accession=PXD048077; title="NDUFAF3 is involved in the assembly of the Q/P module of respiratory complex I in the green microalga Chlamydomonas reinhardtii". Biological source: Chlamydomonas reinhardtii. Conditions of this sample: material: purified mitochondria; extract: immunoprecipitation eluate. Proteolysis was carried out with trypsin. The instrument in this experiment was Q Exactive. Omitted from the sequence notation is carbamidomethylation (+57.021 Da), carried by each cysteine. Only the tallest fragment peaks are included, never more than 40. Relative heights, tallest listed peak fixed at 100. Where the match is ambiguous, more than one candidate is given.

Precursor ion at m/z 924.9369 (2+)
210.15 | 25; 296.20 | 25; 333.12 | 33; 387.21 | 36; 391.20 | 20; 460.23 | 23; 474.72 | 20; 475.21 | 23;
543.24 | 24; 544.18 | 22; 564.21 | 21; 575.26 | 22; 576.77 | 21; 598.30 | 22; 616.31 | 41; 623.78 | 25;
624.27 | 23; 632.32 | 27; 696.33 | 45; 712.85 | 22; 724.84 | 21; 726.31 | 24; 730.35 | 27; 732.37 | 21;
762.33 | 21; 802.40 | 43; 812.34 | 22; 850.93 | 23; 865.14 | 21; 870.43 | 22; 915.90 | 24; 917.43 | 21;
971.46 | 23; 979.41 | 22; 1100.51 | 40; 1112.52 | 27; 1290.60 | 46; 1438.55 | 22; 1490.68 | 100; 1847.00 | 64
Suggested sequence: IICTAGPACWSEEGLGK
P(correct): 90%
Alternatives: none
Intensity explained: 17%
Bonds covered: 4 of 16
Measured neutral mass: 1847.859 Da
Peak assignments:
| m/z | ion |
|---|---|
| 387.21 | b3 |
| 598.30 | b6-H2O |
| 616.31 | b6 |
| 632.32 | y6 |
| 1112.52 | b10-H2O |
| 1290.60 | y12 |